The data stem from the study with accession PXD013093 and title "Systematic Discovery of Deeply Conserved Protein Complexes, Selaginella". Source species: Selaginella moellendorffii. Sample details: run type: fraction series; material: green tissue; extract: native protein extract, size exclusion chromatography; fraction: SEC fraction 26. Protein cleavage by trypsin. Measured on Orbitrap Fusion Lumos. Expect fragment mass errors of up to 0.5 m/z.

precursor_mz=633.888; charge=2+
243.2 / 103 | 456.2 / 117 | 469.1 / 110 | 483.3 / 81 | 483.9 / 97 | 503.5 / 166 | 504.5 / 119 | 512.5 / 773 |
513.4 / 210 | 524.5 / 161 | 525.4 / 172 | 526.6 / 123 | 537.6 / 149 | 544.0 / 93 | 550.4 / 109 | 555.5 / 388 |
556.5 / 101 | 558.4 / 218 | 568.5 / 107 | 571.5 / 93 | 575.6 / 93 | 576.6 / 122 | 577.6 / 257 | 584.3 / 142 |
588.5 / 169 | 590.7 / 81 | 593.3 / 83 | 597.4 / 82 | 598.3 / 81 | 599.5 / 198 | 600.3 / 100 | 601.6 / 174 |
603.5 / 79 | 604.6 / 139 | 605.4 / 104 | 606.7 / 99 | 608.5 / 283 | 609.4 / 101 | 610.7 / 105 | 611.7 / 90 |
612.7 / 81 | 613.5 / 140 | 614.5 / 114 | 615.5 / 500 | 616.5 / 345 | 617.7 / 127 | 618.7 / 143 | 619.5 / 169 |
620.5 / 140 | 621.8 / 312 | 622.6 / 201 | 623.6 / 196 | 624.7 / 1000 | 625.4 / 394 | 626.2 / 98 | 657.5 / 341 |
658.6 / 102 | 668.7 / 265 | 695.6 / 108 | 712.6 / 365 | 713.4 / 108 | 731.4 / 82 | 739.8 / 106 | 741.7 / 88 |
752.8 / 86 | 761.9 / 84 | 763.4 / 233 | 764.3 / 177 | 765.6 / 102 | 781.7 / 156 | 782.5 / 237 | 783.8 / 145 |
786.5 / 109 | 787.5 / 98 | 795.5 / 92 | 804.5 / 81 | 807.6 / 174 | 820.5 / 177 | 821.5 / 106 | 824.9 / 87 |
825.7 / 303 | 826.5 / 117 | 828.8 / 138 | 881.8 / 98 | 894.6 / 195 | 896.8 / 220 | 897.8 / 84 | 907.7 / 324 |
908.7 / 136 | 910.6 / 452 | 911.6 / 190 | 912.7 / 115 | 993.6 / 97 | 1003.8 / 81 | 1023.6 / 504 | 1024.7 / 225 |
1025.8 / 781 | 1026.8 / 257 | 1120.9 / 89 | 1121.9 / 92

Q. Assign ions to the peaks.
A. y5+ (555.5), y5+ isotope (556.5), b5+ (599.5), b5+ isotope (600.3), prec-H2O++ (624.7), y6+ (668.7), b6+ (712.6), b6+ isotope (713.4), y7+ (781.7), y8+ (896.8), y8+ isotope (897.8), b8+ (910.6), b8+ isotope (911.6), y9+ (1025.8), y9+ isotope (1026.8), b10+ (1120.9)

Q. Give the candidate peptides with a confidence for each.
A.
1. LKEDLLPTPIK, probability 99%

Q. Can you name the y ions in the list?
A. y5, y6, y7, y8 and y9.

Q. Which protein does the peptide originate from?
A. Serine hydrolase domain-containing protein (SELMODRAFT_271081, D8RTT2), residues 98 to 108 (other genes whose proteins hold it: 1).

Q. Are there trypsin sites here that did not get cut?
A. The peptide has 1, after K2.

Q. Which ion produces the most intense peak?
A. The peak at m/z 624.7 is the ion prec-H2O++, which here means the whole peptide after loss of water.